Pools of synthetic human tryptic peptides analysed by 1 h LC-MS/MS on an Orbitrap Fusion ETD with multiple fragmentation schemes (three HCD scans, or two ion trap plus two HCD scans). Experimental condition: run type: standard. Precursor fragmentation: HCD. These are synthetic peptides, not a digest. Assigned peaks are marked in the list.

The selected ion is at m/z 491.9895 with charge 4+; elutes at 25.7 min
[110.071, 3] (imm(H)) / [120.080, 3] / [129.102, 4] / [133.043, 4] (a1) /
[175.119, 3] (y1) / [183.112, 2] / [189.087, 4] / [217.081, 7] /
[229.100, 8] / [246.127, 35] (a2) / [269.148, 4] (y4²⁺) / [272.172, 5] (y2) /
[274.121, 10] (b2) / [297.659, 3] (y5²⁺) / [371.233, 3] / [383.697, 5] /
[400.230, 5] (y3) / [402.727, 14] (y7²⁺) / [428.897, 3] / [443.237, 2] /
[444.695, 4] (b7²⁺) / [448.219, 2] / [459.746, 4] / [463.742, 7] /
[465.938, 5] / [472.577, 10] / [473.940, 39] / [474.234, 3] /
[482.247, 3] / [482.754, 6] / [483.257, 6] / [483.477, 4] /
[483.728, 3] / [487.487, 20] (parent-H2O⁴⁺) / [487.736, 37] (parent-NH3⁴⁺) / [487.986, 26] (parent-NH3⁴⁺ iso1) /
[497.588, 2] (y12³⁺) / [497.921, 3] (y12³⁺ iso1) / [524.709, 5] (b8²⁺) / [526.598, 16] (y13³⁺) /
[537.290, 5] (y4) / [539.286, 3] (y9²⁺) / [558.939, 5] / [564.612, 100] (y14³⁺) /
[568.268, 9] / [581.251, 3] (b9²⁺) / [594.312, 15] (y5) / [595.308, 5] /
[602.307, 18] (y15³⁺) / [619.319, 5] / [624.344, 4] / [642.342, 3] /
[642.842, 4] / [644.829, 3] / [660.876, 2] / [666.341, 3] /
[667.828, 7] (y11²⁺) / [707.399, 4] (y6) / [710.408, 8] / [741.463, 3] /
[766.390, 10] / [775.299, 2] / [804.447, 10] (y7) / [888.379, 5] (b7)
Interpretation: C(cam)LNSRPC(cam)C(cam)LPLGHQPR - 0.99
Calculated monoisotopic mass: 1963.9291 Da | Mass error: -0.1 ppm | Explained intensity: 65% | Bonds covered: 14 of 15 | Observed mass: 1963.929 Da | Order taken from the database: P6-C7